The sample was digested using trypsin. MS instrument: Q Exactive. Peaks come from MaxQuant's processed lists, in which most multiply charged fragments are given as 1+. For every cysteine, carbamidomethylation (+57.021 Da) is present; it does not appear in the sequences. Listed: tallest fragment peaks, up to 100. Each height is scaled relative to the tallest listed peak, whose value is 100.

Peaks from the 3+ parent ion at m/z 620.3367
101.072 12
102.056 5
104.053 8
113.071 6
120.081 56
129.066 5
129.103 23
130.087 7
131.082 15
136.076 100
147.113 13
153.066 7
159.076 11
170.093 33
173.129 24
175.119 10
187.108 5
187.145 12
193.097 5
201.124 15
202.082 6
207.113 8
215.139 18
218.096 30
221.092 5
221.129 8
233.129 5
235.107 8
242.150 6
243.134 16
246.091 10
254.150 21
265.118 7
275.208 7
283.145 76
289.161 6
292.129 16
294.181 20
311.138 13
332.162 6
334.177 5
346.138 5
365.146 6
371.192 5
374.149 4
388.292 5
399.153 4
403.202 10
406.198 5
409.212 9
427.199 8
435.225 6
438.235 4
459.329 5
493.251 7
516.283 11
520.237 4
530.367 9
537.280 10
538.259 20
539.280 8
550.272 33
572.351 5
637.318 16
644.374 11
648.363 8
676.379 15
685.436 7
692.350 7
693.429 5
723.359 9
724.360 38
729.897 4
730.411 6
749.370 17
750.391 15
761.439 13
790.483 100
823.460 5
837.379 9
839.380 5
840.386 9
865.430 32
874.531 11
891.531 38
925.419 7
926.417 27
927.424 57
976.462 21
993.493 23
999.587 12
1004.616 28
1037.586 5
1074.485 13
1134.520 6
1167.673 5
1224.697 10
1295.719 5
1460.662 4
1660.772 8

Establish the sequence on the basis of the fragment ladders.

Since the precursor at m/z 620.3367 has charge 3+, its neutral mass is 1857.988 Da.

y-ion series, C-terminus onward, starting at 19.018 (water plus a proton):
y1 147.113: +128.095 = K
y2 275.208: +128.095 = K
y3 388.292: +113.084 = L/I
y4 459.329: +71.037 = A
y5 530.367: +71.038 = A
y6 693.429: +163.062 = Y
y7 790.483: +97.054 = P
y8 891.531: +101.048 = T
y9 1004.616: +113.085 = L/I
y10 1167.673: +163.057 = Y
y11 1224.697: +57.024 = G
What is left from the last y ion to MH+: 634.30 = a gap, left open

Partial sequence: [634.30 Da]GYLTPYAALKK. I and L are not distinguished.

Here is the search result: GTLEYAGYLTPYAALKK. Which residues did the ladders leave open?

The gap of 634.30 is GTLEYA, calculated 634.296.
Peptide mass: 1857.988 Da (calculated).

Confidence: 0.99
Matched peaks: 102.056 [immonium E], 129.103 [y1-H2O], 130.087 [y1-NH3], 131.082 [a2], 136.076 [immonium Y], 147.113 [y1], 159.076 [b2], 254.150 [b3-H2O], 275.208 [y2], 292.129 [YAG internal], 332.162 [PYA internal], 334.177 [GYL internal], 388.292 [y3], 406.198 [LEY internal], 435.225 [GYLT internal], 459.329 [y4], 516.283 [PYAAL internal], 530.367 [y5], 644.374 [PYAALK internal], 648.363 [y12++], 693.429 [y6], 729.897 [y13++], 790.483 [y7], 837.379 [b8-H2O], 891.531 [y8], 1004.616 [y9], 1167.673 [y10], 1224.697 [y11]